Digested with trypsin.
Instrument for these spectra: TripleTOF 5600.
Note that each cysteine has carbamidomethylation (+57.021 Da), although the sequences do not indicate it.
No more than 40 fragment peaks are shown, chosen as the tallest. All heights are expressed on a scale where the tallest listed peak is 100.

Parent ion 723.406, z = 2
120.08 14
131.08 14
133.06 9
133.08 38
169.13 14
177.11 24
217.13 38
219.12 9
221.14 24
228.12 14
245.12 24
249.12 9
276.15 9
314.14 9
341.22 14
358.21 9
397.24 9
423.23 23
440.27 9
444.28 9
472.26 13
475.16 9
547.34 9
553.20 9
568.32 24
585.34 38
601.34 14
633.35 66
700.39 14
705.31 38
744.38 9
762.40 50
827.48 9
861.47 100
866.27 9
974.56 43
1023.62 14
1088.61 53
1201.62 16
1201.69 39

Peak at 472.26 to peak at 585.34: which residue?
Observed 113.08, residue mass 113.08, matched to leucine or isoleucine (L/I).

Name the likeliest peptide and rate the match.
LMLNLVEPIFEK (very strong)

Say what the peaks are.
- internal-LNL, 341.22
- b3, 358.21
- y3, 423.23
- b4, 472.26
- b5-NH3, 568.32
- b5, 585.34
- y10^2+, 601.34
- y5, 633.35
- y6-H2O, 744.38
- y6, 762.40
- y7, 861.47
- y8, 974.56
- y9, 1088.61
- y10, 1201.69

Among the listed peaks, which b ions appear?
b3, b4 and b5.

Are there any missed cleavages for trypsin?
No missed cleavages.